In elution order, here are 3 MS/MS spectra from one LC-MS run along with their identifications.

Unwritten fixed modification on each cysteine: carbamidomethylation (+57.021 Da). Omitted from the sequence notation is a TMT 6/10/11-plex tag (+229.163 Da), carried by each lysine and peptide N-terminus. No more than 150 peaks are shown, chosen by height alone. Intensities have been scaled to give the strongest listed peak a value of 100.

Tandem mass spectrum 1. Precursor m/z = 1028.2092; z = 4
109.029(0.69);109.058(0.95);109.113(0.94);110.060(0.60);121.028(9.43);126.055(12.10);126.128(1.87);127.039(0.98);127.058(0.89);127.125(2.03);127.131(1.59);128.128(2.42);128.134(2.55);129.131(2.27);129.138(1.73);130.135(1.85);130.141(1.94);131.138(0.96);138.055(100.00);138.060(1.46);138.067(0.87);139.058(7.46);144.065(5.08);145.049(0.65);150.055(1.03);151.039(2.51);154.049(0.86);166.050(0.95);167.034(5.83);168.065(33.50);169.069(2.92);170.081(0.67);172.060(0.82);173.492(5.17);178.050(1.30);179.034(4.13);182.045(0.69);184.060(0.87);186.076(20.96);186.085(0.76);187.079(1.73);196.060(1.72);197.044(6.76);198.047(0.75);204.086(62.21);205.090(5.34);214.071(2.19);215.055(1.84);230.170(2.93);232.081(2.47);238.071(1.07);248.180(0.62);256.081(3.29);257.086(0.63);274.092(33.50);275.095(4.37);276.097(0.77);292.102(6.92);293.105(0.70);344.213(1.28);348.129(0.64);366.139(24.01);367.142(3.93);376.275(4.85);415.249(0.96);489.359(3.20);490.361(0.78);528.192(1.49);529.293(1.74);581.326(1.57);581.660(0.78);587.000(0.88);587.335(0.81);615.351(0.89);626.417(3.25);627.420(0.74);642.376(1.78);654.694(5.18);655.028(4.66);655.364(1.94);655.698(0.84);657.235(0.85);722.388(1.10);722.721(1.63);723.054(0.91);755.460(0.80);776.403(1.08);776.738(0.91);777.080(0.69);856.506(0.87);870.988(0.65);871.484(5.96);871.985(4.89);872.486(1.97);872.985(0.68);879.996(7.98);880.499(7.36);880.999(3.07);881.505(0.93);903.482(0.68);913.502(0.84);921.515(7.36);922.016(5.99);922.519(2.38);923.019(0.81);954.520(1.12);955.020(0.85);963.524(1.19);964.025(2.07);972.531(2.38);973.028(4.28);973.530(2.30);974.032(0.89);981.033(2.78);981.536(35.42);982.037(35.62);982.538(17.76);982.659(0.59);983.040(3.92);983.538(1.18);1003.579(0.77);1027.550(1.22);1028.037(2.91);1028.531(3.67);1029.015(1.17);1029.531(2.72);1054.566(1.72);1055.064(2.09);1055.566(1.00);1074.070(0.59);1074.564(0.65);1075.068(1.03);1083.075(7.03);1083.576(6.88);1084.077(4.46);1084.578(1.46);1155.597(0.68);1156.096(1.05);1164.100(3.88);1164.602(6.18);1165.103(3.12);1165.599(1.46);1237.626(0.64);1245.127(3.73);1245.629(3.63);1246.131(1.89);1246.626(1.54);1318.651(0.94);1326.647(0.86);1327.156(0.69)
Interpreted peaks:
376.28	y1+
489.36	y2+
626.42	y3+
344.21	b1+
529.29	b3+
642.38	b4+
138.06	oxonium HexNAc fragment
144.07	oxonium HexNAc fragment
168.07	oxonium HexNAc-2H2O
186.08	oxonium HexNAc-H2O
204.09	oxonium HexNAc
274.09	oxonium NeuAc-H2O
292.10	oxonium NeuAc
366.14	oxonium HexHexNAc
528.19	oxonium Hex2HexNAc
654.69	Y1+++
722.39	Y2+++
776.40	Y3+++
880.00	Y0++
981.54	Y1++
1054.57	Y1+Fuc++
1083.08	Y2++
1164.10	Y3++
1245.13	Y4++
186.09	internal-AN
230.17	intact tag
126.13	reporter
127.13	reporter
127.13	reporter
128.13	reporter
128.13	reporter
129.13	reporter
129.14	reporter
130.14	reporter
130.14	reporter
131.14	reporter
139.06	oxonium HexNAc fragment 13C
169.07	oxonium HexNAc-2H2O 13C
187.08	oxonium HexNAc-H2O 13C
205.09	oxonium HexNAc 13C
275.10	oxonium NeuAc-H2O 13C
276.10	oxonium NeuAc-H2O 13C2
293.11	oxonium NeuAc 13C
367.14	oxonium HexHexNAc 13C
490.36	y2+ 13C
627.42	y3+ 13C
655.03	Y1+++ 13C
655.36	Y1+++ 13C2
655.70	Y1+++ 13C3
722.72	Y2+++ 13C
723.05	Y2+++ 13C2
776.74	Y3+++ 13C
880.50	Y0++ 13C
881.00	Y0++ 13C2
881.51	Y0++ 13C3
982.04	Y1++ 13C
982.54	Y1++ 13C2
983.04	Y1++ 13C3
1055.06	Y1+Fuc++ 13C
1055.57	Y1+Fuc++ 13C2
1083.58	Y2++ 13C
1084.08	Y2++ 13C2
1084.58	Y2++ 13C3
1164.60	Y3++ 13C
1165.10	Y3++ 13C2
1165.60	Y3++ 13C3
1245.63	Y4++ 13C
1246.13	Y4++ 13C2
1246.63	Y4++ 13C3
Sequences that fit: {"NANLN(HexNAc4Hex5Fuc1NeuAc2)FTEHLK": "90%"}
Intensity explained: 77%

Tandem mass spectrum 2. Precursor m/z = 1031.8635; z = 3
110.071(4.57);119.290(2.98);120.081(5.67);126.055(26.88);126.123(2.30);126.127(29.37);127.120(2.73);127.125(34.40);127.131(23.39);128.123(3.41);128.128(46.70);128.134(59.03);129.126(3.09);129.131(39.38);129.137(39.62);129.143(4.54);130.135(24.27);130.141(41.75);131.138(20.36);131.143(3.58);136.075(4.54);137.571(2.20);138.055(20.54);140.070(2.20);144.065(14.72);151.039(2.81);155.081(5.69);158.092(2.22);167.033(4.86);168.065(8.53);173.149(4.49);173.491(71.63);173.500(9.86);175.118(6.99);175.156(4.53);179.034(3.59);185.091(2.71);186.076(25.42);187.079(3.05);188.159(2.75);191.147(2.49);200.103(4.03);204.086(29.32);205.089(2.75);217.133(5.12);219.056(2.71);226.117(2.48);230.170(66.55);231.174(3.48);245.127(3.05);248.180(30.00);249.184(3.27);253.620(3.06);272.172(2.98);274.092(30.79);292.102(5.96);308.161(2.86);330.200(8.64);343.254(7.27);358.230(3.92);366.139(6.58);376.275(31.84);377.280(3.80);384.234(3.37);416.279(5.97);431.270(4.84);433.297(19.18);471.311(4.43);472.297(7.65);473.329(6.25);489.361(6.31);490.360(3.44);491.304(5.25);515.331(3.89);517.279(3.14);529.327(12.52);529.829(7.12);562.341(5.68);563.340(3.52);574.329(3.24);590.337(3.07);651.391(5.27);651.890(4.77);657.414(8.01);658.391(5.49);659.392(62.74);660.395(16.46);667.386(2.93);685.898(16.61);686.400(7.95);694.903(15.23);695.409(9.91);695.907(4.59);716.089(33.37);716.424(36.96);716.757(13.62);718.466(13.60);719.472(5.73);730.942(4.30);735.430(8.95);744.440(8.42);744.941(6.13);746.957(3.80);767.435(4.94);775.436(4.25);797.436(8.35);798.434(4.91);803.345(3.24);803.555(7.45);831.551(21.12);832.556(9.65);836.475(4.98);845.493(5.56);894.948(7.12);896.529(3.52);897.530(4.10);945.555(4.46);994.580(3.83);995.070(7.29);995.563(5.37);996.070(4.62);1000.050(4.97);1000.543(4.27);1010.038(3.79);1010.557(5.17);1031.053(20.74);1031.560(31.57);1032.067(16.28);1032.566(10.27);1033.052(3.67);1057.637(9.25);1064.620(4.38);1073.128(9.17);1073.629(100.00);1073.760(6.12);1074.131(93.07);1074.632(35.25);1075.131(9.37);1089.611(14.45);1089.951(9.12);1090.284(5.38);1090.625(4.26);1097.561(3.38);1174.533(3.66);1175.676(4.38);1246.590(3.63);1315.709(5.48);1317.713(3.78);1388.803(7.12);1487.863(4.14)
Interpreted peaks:
376.28	y1+
433.30	y2+
562.34	y3+
659.39	y4+
330.20	y4++
845.49	y6+
1089.61	y8+
1315.71	y10+
718.47	b2+
831.55	b3+
416.28	b3++
1057.64	b5+
529.33	b5++
651.39	b7++
1388.80	b8+
694.90	b8++
1487.86	b9+
744.44	b9++
685.90	b8-H2O++
735.43	b9-H2O++
803.56	a3+
138.06	oxonium HexNAc fragment
144.07	oxonium HexNAc fragment
168.07	oxonium HexNAc-2H2O
186.08	oxonium HexNAc-H2O
204.09	oxonium HexNAc
274.09	oxonium NeuAc-H2O
292.10	oxonium NeuAc
366.14	oxonium HexHexNAc
716.09	Y0+++
1073.63	Y0++
217.13	internal-PF-CO
245.13	internal-PF
120.08	Imm-F
230.17	intact tag
126.12	reporter
126.13	reporter
127.12	reporter
127.13	reporter
127.13	reporter
128.12	reporter
128.13	reporter
128.13	reporter
129.13	reporter
129.13	reporter
129.14	reporter
129.14	reporter
130.14	reporter
130.14	reporter
131.14	reporter
131.14	reporter
187.08	oxonium HexNAc-H2O 13C
205.09	oxonium HexNAc 13C
231.17	intact tag 13C
377.28	y1+ 13C
529.83	b5++ 13C
563.34	y3+ 13C
651.89	b7++ 13C
660.40	y4+ 13C
686.40	b8-H2O++ 13C
695.41	b8++ 13C
695.91	b8++ 13C2
716.42	Y0+++ 13C
716.76	Y0+++ 13C2
719.47	b2+ 13C
744.94	b9++ 13C
832.56	b3+ 13C
1074.13	Y0++ 13C
1074.63	Y0++ 13C2
1075.13	Y0++ 13C3
Sequences that fit: {"MKIPEPFS(O-HexNAc1Hex1NeuAc2)VPEGK": "90%"}
Intensity explained: 71%
Source protein: NAD(P)(+)--arginine ADP-ribosyltransferase (ART3, A0A4X1SYL8)

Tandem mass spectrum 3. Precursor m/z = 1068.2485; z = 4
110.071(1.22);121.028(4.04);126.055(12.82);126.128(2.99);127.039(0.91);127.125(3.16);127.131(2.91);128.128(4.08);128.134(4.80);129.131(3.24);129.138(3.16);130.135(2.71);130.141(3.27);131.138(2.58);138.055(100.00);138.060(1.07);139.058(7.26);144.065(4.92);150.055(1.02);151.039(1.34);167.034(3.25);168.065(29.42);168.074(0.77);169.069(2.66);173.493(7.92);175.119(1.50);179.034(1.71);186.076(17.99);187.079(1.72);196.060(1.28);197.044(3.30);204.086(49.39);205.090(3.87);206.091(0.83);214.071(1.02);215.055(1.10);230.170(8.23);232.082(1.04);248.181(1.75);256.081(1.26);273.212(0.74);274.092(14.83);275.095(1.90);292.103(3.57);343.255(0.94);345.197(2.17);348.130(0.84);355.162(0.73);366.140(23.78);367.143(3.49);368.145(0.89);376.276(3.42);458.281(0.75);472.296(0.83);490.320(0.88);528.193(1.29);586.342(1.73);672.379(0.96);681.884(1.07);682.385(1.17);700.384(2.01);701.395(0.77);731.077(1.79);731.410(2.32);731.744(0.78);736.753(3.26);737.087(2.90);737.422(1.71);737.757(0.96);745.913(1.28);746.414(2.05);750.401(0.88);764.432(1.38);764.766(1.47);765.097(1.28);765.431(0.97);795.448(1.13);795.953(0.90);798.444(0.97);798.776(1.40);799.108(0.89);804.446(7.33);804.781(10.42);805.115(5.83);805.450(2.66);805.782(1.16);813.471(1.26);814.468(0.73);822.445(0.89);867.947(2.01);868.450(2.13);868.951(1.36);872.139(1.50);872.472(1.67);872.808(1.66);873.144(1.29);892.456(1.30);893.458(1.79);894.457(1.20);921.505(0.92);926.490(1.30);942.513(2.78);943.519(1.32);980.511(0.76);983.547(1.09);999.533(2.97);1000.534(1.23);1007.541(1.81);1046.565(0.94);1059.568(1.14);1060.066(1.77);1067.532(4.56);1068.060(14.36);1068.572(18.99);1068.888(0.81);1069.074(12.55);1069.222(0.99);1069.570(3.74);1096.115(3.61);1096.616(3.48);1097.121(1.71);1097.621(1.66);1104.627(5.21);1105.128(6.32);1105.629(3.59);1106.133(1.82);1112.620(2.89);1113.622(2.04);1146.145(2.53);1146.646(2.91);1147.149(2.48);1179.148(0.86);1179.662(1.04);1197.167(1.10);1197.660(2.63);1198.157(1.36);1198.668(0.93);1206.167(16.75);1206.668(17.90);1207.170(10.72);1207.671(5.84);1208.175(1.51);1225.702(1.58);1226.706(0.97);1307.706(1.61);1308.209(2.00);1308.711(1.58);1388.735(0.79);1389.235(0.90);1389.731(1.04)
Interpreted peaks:
376.28	y1+
983.55	y6+
345.20	b1+
586.34	b3+
700.38	b4+
813.47	b5+
942.51	b6+
999.53	b7+
1112.62	b8+
1225.70	b9+
681.88	b10++
745.91	b11++
795.45	b12++
138.06	oxonium HexNAc fragment
144.07	oxonium HexNAc fragment
168.07	oxonium HexNAc-2H2O
186.08	oxonium HexNAc-H2O
204.09	oxonium HexNAc
366.14	oxonium HexHexNAc
528.19	oxonium Hex2HexNAc
736.75	Y0+++
804.45	Y1+++
872.14	Y2+++
1104.63	Y0++
1206.17	Y1++
1307.71	Y2++
110.07	Imm-H
230.17	intact tag
126.13	reporter
127.13	reporter
127.13	reporter
128.13	reporter
128.13	reporter
129.13	reporter
129.14	reporter
130.14	reporter
130.14	reporter
131.14	reporter
139.06	oxonium HexNAc fragment 13C
169.07	oxonium HexNAc-2H2O 13C
187.08	oxonium HexNAc-H2O 13C
205.09	oxonium HexNAc 13C
206.09	oxonium HexNAc 13C2
367.14	oxonium HexHexNAc 13C
368.15	oxonium HexHexNAc 13C2
682.39	b10++ 13C
737.09	Y0+++ 13C
737.42	Y0+++ 13C2
737.76	Y0+++ 13C3
746.41	b11++ 13C
795.95	b12++ 13C
804.78	Y1+++ 13C
805.12	Y1+++ 13C2
805.45	Y1+++ 13C3
814.47	b5+ 13C
872.47	Y2+++ 13C
872.81	Y2+++ 13C2
873.14	Y2+++ 13C3
943.52	b6+ 13C
1000.53	b7+ 13C
1105.13	Y0++ 13C
1105.63	Y0++ 13C2
1106.13	Y0++ 13C3
1113.62	b8+ 13C
1206.67	Y1++ 13C
1207.17	Y1++ 13C2
1207.67	Y1++ 13C3
1226.71	b9+ 13C
1308.21	Y2++ 13C
1308.71	Y2++ 13C2
Sequences that fit: {"DLQNLEGILHQVENK with an N-glycan of about 2061 Da, composition not settled, taking the precursor as the M+1 isotope peak": "90%"}

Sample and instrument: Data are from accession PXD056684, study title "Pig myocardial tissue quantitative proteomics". The analysed material came from Sus scrofa domesticus. The sample: strain: Large White; material: myocardial tissue. Protein digestion was performed with trypsin. The spectra come from Orbitrap Fusion, and fragmentation was by HCD.